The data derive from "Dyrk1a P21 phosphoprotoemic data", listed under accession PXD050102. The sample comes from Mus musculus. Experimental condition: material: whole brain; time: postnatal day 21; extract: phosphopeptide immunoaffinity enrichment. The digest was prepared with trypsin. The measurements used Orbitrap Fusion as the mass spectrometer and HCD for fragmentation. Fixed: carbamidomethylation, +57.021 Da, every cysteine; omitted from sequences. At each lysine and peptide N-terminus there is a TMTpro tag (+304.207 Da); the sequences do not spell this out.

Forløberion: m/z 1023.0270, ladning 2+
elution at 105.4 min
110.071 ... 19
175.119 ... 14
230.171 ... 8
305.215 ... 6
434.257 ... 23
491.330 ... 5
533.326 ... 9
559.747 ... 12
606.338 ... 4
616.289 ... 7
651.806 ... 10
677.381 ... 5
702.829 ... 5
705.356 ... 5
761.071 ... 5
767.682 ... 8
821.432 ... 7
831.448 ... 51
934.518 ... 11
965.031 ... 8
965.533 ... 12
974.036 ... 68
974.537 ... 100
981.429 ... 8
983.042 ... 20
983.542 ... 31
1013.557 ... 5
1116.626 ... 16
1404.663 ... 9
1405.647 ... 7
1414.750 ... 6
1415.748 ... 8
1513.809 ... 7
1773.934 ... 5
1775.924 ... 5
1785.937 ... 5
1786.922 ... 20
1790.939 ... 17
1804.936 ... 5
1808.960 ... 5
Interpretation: EVGSSGLLS(+79.97)PQFQGVR
Est. probability: 99%
Mods: phosphorylation on S9
Chemical formula: C80[13C]7H143N22[15N]2O30P
Mass error: +3.9 ppm
Explained intensity: 60%
Bonds covered: 8 of 15
Protein's organism: Mus musculus
Observed mass: 2044.039 Da
Labelled peaks: 974.537 -> parent-H3PO4(2+) 13C, 974.036 -> parent-H3PO4(2+), 831.448 -> y7, 434.257 -> b1, 1116.626 -> b9-H3PO4, 175.119 -> y1, 934.518 -> b7, 533.326 -> b2, 1415.748 -> y14-H3PO4 13C, 981.429 -> y8-NH3, 821.432 -> b6, 1513.809 -> y15-H3PO4, 1414.750 -> y14-H3PO4, 305.215 -> cleaved tag, 1013.557 -> y9-H3PO4, 677.381 -> b4, 606.338 -> y5